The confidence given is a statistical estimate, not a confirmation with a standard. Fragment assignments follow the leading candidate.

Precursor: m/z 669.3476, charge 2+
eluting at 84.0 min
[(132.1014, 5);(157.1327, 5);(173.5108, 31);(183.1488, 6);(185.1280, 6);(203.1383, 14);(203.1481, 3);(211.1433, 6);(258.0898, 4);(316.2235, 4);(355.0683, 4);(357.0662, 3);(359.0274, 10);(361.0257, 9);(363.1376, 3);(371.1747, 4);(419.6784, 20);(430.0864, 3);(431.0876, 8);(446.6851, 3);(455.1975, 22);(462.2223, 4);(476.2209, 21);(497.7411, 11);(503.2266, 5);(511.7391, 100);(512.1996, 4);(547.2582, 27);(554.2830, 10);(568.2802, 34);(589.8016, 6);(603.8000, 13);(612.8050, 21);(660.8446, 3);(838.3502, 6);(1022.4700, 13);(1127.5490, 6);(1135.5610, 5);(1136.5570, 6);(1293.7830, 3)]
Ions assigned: y1 132.1014; y2 203.1383; y3 316.2235; y10 1127.5490; y11 2+ 612.8050; b2 211.1433; b3 371.1747; b7 838.3502; b7 2+ 419.6784; b8 2+ 476.2209; b9 1022.4700; b9 2+ 511.7391; b10 1135.5610; b10 2+ 568.2802; b11 2+ 603.8000; y2-H2O 185.1280; b9-NH3 2+ 503.2266; a2 183.1488; internal-PC(+57.02) 258.0898; b10 iso1 1136.5570
What it could be:
1. LPC(+57.02)SENHLALAL 0.99
Modified residues: carbamidomethylation on C3
Molecular formula: C58H96N16O18S
Calculated monoisotopic mass: 1336.6809 Da
Matched intensity: 63%
Protein match: Albumin (ALB, P35747)
Precursor neutral mass: 1336.681 Da
Cleavage: one end was not made by the enzyme

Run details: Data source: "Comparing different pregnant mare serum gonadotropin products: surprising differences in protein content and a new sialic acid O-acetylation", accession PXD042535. The origin of the sample is Equus caballus. Sample conditions: material: pregnant mare serum gonadotropin product; product: company C. The proteins were cleaved with trypsin. Instrument | Q Exactive.